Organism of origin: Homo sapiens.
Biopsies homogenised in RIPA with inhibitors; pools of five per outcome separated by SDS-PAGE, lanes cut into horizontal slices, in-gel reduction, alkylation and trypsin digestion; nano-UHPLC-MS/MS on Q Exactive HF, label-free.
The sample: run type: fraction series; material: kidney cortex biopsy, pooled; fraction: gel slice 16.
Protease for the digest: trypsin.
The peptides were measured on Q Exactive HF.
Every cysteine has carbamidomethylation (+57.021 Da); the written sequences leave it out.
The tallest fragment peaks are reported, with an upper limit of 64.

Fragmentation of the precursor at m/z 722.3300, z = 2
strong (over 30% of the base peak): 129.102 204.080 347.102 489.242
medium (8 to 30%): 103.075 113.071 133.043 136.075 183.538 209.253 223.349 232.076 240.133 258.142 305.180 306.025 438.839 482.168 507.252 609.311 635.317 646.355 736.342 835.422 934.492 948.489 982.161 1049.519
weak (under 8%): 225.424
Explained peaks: 129.102 y1-H2O | 133.043 a1 | 136.075 immonium Y | 204.080 a2 | 232.076 b2 | 240.133 int(VTG-H2O) | 258.142 int(VTG) | 305.180 y3 | 347.102 b3 | 489.242 y4-H2O | 507.252 y4 | 635.317 y6 | 835.422 y8 | 934.492 y9
Interpretation: CADYVVTGAW[+15.9949]SAK
Est. probability: 0.90
Other possibilities: n/a
Modified residues: oxidation on W10; Calculated monoisotopic mass: 1442.6500 Da; Matched intensity: 66%; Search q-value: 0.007; Protein match: Phosphoserine aminotransferase (PSAT1, Q9Y617); Protein positions: 98-110; Organism: Homo sapiens; Observed mass: 1442.645 Da; Residues the ladder does not order: C1-A2, V6-T7, G8-A9, S11-K13